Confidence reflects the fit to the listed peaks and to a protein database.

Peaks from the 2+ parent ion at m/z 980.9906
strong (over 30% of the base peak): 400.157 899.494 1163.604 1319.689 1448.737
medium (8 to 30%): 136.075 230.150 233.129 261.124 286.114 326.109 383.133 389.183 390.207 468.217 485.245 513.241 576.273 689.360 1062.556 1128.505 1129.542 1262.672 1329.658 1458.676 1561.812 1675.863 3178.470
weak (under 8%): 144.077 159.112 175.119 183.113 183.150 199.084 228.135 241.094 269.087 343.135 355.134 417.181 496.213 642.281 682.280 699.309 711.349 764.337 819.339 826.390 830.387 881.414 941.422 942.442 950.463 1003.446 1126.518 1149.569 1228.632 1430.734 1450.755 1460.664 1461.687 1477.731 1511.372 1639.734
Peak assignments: y(1) +R = 175.119, y(3) +TN = 390.207, y(5) +AD = 576.273, y(6) +L = 689.360, y(8) +PI = 899.494, y(9) +Y = 1062.556, y(10) +T = 1163.604, y(11) +V = 1262.672, y(12) +G = 1319.689, y(13) +E = 1448.737, y(14) +I = 1561.812, y(16) +GG = 1675.863, b(2) +[Carbamidomethyl]-NN = 286.114, b(3) +G = 343.135, b(4) +G = 400.157, b(5) +I = 513.241, b(6) +E = 642.281, b(7) +G = 699.309, y(13)-H2O = 1430.734, b(2)-NH3 = 269.087, b(3)-NH3 = 326.109, b(4)-NH3 = 383.133, b(5)-NH3 = 496.213, b(7)-NH3 = 682.280, b(9)-H2O = 881.414, a(1) = 144.077, a(5) = 485.245, int. GGI = 228.135, int. YP-CO = 233.129, int. YP = 261.124, imm. Y = 136.075
Call: [Carbamidomethyl]-NNGGIEGVTYPILADTNR (long shot, 35%); alternatively other (likely, 65%)

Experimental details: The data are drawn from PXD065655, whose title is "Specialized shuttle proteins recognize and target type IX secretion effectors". The sample derives from Flavobacterium johnsoniae. Sample details: strain: CJ1827 (streptomycin-resistant derivative of ATCC 17061); material: cell lysate; medium: Casitone Yeast Extract (CYE); extract: anti-GFP co-immunoprecipitation after DSSO cross-linking. Protein cleavage by trypsin. The mass spectrometer used for acquisition was Q Exactive Plus. Note that fragments of known charge are reported as if singly charged.